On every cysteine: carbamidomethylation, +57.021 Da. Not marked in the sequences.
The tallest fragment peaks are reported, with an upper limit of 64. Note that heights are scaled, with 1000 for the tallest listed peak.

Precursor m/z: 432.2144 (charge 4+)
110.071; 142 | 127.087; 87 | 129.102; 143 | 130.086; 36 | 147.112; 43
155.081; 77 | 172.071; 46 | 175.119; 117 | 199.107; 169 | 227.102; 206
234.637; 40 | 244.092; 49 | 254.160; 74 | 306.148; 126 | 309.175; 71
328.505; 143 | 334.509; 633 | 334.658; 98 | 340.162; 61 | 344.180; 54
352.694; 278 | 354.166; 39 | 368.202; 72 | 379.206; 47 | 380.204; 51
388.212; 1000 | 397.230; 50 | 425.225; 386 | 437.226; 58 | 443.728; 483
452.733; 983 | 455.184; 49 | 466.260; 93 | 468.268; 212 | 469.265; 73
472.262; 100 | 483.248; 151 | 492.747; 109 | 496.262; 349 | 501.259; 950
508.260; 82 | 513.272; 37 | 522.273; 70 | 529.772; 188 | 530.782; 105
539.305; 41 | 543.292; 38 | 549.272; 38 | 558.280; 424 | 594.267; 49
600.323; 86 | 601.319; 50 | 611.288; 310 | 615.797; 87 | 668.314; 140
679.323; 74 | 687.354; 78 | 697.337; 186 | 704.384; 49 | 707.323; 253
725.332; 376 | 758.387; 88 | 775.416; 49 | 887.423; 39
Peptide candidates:
#1 RPGGGADGGPEASGAARSR | firm
PTMs: none
Formula: C67H112N28O26
Mass error: -1.0 ppm
Backbone bonds with an ion: 12 of 18
Observed mass: 1724.828 Da
Identified fragments:
388.212 y8^2
452.733 y9^2
501.259 y10^2
334.509 y10^3
443.728 y9-18^2
558.280 y12^2
425.225 b5
725.332 b9
496.262 b6
611.288 b7
352.694 y7^2
707.323 b9-18
468.268 a6
227.102 int(PE)
529.772 y11^2
697.337 a9
199.107 int(PE-28)
668.314 b8
306.148 b7^2
175.119 y1
492.747 y10-17^2
472.262 y4-17
334.658 b8^2
758.387 y8-17
127.087 int(PG-28)
615.797 y13^2
600.323 y6-17
687.354 y7-17
155.081 int(PG)
254.160 b2
368.202 b4
309.175 y6^2
340.162 int(PGGGA)
344.180 y7-17^2
397.230 a5
775.416 y8
594.267 b7-17
704.384 y7
244.092 int(GAD)
379.206 y8-18^2
172.071 int(GGG)
354.166 b9-18^2
549.272 y12-18^2

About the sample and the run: Recorded for this sample: run type: standard. How were the ions fragmented? By HCD. The sample consists of synthetic peptides.